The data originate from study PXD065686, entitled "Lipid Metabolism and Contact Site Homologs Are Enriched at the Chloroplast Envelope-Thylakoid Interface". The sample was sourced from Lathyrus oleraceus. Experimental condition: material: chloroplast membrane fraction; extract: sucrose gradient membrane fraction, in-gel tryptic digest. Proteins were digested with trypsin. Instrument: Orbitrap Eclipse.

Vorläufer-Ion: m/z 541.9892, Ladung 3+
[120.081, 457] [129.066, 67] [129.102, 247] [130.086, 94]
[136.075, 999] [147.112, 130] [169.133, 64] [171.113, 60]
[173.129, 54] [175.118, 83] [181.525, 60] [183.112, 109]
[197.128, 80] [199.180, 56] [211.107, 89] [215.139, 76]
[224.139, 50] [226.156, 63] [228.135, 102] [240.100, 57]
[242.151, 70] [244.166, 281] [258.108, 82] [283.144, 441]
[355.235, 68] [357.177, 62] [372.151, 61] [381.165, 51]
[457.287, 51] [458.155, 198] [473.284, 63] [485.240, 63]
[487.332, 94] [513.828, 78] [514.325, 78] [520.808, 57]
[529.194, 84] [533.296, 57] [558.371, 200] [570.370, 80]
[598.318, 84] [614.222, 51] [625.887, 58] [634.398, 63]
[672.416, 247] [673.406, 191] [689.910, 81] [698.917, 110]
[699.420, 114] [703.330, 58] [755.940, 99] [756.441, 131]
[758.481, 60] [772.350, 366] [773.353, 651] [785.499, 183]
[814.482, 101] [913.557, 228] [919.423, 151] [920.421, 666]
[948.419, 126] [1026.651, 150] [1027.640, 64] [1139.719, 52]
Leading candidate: LNEQLLQINAALRK [99%]
Chemical formula: C71H126N22O21
Precursor error: -0.6 ppm
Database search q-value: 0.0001
Precursor neutral mass: 1622.946 Da
Peak assignments: 147.11 -> y1, 487.33 -> y4, 558.37 -> y5, 672.42 -> y6, 785.50 -> y7, 913.56 -> y8, 457.29 -> y8^2, 1026.65 -> y9, 513.83 -> y9^2, 1139.72 -> y10, 570.37 -> y10^2, 634.40 -> y11^2, 698.92 -> y12^2, 755.94 -> y13^2, 228.14 -> b2, 357.18 -> b3, 485.24 -> b4, 598.32 -> b5, 129.10 -> y1-H2O, 130.09 -> y1-NH3, 625.89 -> y11-NH3^2, 689.91 -> y12-H2O^2, 211.11 -> b2-NH3, 355.24 -> int(QLL), 372.15 -> int(NEQ), 514.33 -> y9^2 iso1, 699.42 -> y12^2 iso1, 756.44 -> y13^2 iso1